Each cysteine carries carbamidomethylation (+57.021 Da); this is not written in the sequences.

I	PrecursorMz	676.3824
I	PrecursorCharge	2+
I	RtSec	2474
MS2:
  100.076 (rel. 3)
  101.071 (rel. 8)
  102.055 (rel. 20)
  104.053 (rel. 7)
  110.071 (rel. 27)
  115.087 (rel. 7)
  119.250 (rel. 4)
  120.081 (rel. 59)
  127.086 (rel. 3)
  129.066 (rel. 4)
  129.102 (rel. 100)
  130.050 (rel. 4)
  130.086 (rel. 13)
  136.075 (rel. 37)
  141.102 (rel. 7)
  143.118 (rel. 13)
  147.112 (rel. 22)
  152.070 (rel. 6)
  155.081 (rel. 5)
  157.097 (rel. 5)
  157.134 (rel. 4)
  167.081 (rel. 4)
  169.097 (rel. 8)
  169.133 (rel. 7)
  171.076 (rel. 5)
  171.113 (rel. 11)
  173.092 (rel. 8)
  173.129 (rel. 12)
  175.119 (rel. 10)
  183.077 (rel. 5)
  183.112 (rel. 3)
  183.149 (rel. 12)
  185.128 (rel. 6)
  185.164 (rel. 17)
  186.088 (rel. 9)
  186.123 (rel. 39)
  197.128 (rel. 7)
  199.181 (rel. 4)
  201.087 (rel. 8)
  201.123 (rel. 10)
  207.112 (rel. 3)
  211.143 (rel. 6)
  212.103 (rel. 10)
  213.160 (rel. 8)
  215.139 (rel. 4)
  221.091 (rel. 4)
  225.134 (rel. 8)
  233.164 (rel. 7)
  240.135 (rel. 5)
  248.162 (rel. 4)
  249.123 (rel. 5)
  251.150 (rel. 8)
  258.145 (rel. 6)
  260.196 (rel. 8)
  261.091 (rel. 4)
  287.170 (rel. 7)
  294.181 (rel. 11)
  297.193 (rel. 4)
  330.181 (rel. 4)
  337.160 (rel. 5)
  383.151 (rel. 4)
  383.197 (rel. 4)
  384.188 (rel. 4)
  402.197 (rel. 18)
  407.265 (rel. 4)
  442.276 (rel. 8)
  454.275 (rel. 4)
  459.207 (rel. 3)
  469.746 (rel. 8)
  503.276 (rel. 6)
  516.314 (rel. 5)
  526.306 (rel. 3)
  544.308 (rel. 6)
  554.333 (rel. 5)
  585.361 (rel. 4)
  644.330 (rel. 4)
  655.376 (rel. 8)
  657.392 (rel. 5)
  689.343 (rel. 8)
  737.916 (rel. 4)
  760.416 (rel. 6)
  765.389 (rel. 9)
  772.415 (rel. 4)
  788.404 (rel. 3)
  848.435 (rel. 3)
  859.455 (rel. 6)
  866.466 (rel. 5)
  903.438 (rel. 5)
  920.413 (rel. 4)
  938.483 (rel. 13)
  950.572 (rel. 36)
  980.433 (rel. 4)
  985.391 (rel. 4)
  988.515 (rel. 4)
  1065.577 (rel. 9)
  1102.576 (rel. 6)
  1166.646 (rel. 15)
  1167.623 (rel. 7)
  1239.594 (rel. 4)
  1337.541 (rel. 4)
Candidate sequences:
1. GKTDPVVTFIFK - 0.99
Modifications: none | Elemental formula: C65H102N14O17 | Monoisotopic mass: 1350.7547 Da | Explained intensity: 39% | Bonds covered: 8 of 11 | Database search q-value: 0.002
Fragment ions: immonium F at 120.08 | y1-18 at 129.10 | y1-17 at 130.09 | y1 at 147.11 | b2-17 at 169.10 | b2 at 186.12 | b3 at 287.17 | y2 at 294.18 | b4-18 at 384.19 | b4 at 402.20 | y3 at 407.27 | int PVVTF at 544.31 | y4 at 554.33 | y5 at 655.38 | int PVVTFI at 657.39 | y8 at 950.57 | y10 at 1166.65

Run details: Species listed for the study: Anaerostipes caccae and Pseudoramibacter alactolyticus. Experimental condition: material: cells; time: mid-exponential phase. Protein cleavage by trypsin. The instrument in this experiment was Q Exactive; ions were fragmented by HCD.